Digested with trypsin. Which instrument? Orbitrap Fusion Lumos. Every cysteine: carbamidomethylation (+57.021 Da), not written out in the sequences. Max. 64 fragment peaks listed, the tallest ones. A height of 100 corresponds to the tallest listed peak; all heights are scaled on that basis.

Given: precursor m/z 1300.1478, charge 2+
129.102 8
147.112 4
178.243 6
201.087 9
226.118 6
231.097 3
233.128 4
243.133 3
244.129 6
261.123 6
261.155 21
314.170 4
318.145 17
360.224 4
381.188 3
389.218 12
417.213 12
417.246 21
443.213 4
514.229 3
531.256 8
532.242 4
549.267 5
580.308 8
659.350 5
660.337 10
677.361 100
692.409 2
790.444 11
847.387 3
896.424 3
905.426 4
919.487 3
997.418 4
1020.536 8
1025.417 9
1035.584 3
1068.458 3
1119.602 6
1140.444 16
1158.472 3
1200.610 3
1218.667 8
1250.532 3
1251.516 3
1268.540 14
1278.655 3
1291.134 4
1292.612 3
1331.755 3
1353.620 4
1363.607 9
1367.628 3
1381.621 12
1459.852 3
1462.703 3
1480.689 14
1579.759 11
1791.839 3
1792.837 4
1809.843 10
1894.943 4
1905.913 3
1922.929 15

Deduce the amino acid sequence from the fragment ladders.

Precursor m/z = 1300.1478, charge = 2+, neutral mass = 2598.281 Da.

y fragments, read from the C-terminus, starting with one water and one proton (19.018):
y1 147.112: +128.094 = K
y2 261.155: +114.043 = N
y3 360.224: +99.069 = V
y4 417.246: +57.022 = G
y5 580.308: +163.062 = Y
y6 677.361: +97.053 = P
y7 790.444: +113.083 = L/I
y8 919.487: +129.043 = E
y9 1020.536: +101.049 = T
y10 1119.602: +99.066 = V
y11 1218.667: +99.065 = V
y12 1331.755: +113.088 = L/I
y13 1459.852: +128.097 = K
Intact peptide (MH+) less the final y ion: 1139.44 = a gap, left open

b ions in order from the N-terminus, measured from a proton (1.007):
b2 201.087: +200.080 = maybe A + E; order not shown
b3 314.170: +113.083 = L/I
b4 443.213: +129.043 = E
b 1025.417: +582.204 = a gap, left open
b 1140.444: +115.027 = D
b 1268.540: +128.096 = K
b 1381.621: +113.081 = L/I
b 1480.689: +99.068 = V
b 1579.759: +99.070 = V
b 1809.843: +230.084 = maybe E + T; order not shown
b 1922.929: +113.086 = L/I

From these steps alone: {200.080}LE{582.204}DKLVVTELPYGVNK. I and L are not distinguished.

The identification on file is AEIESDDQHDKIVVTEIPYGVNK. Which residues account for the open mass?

200.080 = AE (calculated 200.080)
582.204 = SDDQH (calculated 582.203)
Whole peptide: calculated 2598.281 Da, measured 2598.281.

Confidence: 0.99
Labelled peaks:
129.102: y1-18
147.112: y1
201.087: b2
231.097: int TE
233.128: int PY-28
243.133: int EI
244.129: y2-17
261.123: int PY
261.155: y2
314.170: b3
318.145: int PYG
360.224: y3
381.188: int HDK
417.213: int PYGV
417.246: y4
443.213: b4
531.256: int PYGVN
580.308: y5
660.337: y6-17
677.361: y6
790.444: y7
896.424: b16-18^2
905.426: b16^2
919.487: y8
997.418: a9
1020.536: y9
1025.417: b9
1119.602: y10
1140.444: b10
1218.667: y11
1250.532: b11-18
1251.516: b11-17
1268.540: b11
1291.134: p-18^2
1331.755: y12
1353.620: a12
1363.607: b12-18
1381.621: b12
1459.852: y13
1480.689: b13
1579.759: b14
1791.839: b16-18
1792.837: b16-17
1809.843: b16
1894.943: a17
1905.913: b17-17
1922.929: b17